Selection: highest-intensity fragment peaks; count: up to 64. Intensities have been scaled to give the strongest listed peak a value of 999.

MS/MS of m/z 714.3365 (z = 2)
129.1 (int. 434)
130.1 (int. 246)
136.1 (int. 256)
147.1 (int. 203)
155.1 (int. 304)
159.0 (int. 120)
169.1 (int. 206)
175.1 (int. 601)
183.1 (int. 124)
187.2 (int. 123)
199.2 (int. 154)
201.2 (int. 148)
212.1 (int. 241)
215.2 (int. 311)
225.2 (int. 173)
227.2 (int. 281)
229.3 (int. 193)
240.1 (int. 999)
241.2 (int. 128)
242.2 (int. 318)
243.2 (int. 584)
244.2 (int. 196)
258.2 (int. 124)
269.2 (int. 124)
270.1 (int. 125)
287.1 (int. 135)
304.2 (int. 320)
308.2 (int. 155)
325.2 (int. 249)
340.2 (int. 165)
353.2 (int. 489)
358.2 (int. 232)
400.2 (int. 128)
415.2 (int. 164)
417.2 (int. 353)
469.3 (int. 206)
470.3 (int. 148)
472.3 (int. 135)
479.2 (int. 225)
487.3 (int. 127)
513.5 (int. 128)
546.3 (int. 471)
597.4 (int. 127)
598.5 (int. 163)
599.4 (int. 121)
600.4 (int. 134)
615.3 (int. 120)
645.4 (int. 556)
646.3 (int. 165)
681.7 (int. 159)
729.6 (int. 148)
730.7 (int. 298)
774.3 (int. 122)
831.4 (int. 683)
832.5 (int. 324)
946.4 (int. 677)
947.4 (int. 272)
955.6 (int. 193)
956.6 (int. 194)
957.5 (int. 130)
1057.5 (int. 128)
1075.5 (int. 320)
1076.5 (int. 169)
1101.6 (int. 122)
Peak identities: y(1) 175.1, a(2) 212.1, b(2) 240.1, y(2)-NH3 287.1, y(2) 304.2, a(3) 325.2, b(3) 353.2, y(3)-NH3 400.2, y(3) 417.2, y(4) 546.3, y(5) 645.4, y(5) 13C 646.3, y(6) 774.3, y(7) 831.4, y(7) 13C 832.5, y(8) 946.4, y(8) 13C 947.4, y(9)-H2O 1057.5, y(9) 1075.5, y(9) 13C 1076.5
Sequence: [Gln->pyro-Glu]-QQLEDGEVEIER [almost certain]
PTMs: cyclisation to pyroglutamate on the N-terminus; Molecular formula: C59H94N16O25; Monoisotopic mass: 1426.6576 Da; Precursor mass error: +0.6 ppm; Bond coverage: 10 of 11; Protein: Ras-specific guanine nucleotide-releasing factor 1 (Rasgrf1, P27671); Position in protein: 163-174; Precursor neutral mass: 1426.658 Da

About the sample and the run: The material is from Mus musculus. Experimental condition: material: spinal cord lysate; extract: SDS-PAGE gel slice, in-gel trypsin digest. Measurements were performed with Orbitrap Fusion Lumos as the instrument. MS2 resolution: low (0.5 m/z tolerance).